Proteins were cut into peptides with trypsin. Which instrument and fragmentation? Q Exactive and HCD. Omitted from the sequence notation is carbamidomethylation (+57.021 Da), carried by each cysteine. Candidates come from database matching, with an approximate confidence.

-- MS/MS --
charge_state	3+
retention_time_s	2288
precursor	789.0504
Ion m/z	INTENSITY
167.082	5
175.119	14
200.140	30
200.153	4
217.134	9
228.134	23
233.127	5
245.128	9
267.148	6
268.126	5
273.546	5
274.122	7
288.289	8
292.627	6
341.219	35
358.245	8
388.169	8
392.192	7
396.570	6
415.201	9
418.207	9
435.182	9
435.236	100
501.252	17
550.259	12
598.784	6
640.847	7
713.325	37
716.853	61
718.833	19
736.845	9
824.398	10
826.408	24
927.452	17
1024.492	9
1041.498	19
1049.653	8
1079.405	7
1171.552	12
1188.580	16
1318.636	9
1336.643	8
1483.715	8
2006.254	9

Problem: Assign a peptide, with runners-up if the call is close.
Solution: NLLCPSTPFFFNTLYDPYR
Confidence: firm, 98%

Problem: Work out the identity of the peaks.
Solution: 175.119 -> y1; 200.140 -> a2; 217.134 -> int. PF-CO; 228.134 -> b2; 245.128 -> int. PF; 274.122 -> int. LC; 341.219 -> b3; 418.207 -> y3-NH3; 435.236 -> y3; 501.252 -> b4; 550.259 -> y4; 713.325 -> y5; 826.408 -> y6; 927.452 -> y7; 1041.498 -> y8; 1171.552 -> y9-NH3; 1188.580 -> y9

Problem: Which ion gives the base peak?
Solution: Identity of m/z 435.236: y3 - the last 3 residues (PYR), charge 1+.

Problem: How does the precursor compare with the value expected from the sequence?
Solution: Expected m/z 789.0489; deviation +1.9 ppm.